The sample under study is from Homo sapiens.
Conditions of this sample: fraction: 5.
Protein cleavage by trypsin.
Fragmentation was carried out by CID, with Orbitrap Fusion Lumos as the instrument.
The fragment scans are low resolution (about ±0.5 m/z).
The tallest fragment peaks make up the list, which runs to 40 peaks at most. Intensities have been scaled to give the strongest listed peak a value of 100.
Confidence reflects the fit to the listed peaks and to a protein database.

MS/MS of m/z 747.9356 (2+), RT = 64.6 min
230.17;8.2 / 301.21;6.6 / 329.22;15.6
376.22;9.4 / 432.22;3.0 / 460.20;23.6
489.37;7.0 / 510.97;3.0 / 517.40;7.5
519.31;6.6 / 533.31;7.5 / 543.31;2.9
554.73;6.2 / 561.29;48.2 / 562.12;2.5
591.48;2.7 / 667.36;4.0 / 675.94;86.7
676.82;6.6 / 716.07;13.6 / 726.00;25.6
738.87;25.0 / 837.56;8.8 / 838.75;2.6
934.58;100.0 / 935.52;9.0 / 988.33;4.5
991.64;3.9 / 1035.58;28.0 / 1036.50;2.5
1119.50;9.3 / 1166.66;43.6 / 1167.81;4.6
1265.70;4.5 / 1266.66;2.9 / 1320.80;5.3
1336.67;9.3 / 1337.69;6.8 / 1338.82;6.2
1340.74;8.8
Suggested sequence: (+229.16)-VMTPPPQGAVIR 0.90
Mods: a TMT 6/10/11-plex tag on the N-terminus
Elemental formula: C64[13C]4H116N17[15N]O17S
Precursor mass error: -1.6 ppm
Matched intensity: 58%
Protein match: Tumor protein 63 (TP63, Q9H3D4)
Position in protein: 215-226
Identified fragments: {"837.56": "y8", "934.58": "y9 +P", "1035.58": "y10 +T", "1166.66": "y11 +M", "329.22": "b1 +(+229.16)-V", "460.20": "b2 +M", "561.29": "b3 +T", "1320.80": "b11", "543.31": "b3-H2O", "301.21": "a1", "432.22": "a2", "533.31": "a3", "738.87": "precursor-H2O++", "562.12": "b3 isotope", "838.75": "y8 isotope", "935.52": "y9 isotope", "1036.50": "y10 isotope", "1167.81": "y11 isotope"}